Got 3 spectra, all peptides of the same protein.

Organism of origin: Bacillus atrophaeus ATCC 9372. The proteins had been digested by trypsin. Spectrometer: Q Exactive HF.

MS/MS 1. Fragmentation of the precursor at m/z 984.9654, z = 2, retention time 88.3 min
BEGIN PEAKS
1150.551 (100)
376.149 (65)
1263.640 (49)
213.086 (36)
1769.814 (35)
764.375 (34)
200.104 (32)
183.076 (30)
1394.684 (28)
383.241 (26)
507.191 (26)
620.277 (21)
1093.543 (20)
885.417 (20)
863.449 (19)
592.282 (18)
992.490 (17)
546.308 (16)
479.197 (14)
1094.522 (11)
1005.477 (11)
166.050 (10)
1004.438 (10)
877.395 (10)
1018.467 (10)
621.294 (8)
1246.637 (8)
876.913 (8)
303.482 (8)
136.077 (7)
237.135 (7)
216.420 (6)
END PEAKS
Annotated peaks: [(383.241, "y3 +HVK"), (546.308, "y4 +Y"), (764.375, "y6 +SM"), (863.449, "y7 +V"), (992.490, "y8 +E"), (1093.543, "y9 +T"), (1150.551, "y10 +G"), (1263.640, "y11 +L"), (1394.684, "y12 +M"), (1769.814, "y15 +PDY"), (885.417, "y15^2"), (200.104, "b2 +AQ"), (1246.637, "y11-NH3"), (876.913, "y15-NH3^2"), (183.076, "b2-NH3"), (213.086, "int PD"), (237.135, "int HV"), (376.149, "int PDY"), (507.191, "int PDYM"), (620.277, "int PDYML"), (136.077, "imm(Y)")]
Candidates, best first:
1. AQPDYMLGTEVSMYHVK, probability 0.99

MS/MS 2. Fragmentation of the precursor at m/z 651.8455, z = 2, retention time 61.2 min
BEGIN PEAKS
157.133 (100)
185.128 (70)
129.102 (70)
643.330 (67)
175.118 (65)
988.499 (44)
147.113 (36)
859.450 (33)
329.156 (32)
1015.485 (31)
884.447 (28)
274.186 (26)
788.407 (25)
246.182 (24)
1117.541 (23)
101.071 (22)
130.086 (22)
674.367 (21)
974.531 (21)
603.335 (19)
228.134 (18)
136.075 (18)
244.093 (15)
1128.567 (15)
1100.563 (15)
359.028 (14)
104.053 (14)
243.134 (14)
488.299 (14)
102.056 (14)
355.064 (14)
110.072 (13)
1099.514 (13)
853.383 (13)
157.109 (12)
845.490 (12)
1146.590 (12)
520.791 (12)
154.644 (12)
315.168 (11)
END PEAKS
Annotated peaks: [(175.118, "y1 +R"), (845.490, "y7"), (974.531, "y8 +E"), (329.156, "b3 +RGD"), (884.447, "b8"), (1015.485, "b9 +M"), (1128.567, "b10 +I"), (157.109, "y1-H2O"), (643.330, "precursor-NH3^2"), (102.056, "imm(E)"), (104.053, "imm(M)")]
Candidates, best first:
1. RGDEEVVVMIR, probability 0.99

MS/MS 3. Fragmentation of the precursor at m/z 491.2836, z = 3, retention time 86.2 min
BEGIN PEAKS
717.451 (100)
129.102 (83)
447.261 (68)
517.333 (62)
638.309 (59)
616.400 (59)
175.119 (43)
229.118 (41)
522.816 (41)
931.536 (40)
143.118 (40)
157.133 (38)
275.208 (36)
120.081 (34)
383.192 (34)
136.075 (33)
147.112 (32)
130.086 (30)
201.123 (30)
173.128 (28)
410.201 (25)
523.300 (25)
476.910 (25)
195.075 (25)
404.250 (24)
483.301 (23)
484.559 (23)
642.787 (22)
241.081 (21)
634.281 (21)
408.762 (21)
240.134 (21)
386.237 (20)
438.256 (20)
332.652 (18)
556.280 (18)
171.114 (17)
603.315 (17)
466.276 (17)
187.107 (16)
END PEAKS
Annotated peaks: [(147.112, "y1 +K"), (275.208, "y2 +K"), (404.250, "y3 +E"), (517.333, "y4 +L"), (616.400, "y5 +V"), (717.451, "y6 +T"), (408.762, "y7^2 +V"), (931.536, "y8 +D"), (466.276, "y8^2"), (522.816, "y9^2 +I"), (129.102, "y1-H2O"), (130.086, "y1-NH3"), (386.237, "y3-H2O"), (241.081, "b2-NH3"), (410.201, "b4-H2O"), (638.309, "b6-H2O"), (143.118, "int GL-CO"), (171.114, "int GL"), (173.128, "int VT-CO"), (201.123, "int VT"), (229.118, "int ID")]
Candidates, best first:
1. QEGLIDVTVLEKK, probability 0.99

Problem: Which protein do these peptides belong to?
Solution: Monooxygenase (BATR1942_01160, A0ABN3Z619).

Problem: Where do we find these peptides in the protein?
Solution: QEGLIDVTVLEKK (31-43), RGDEEVVVMIR (46-56), AQPDYMLGTEVSMYHVK (83-99).

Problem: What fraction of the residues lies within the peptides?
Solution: The peptides cover 41 of the 107 residues, i.e. 38%.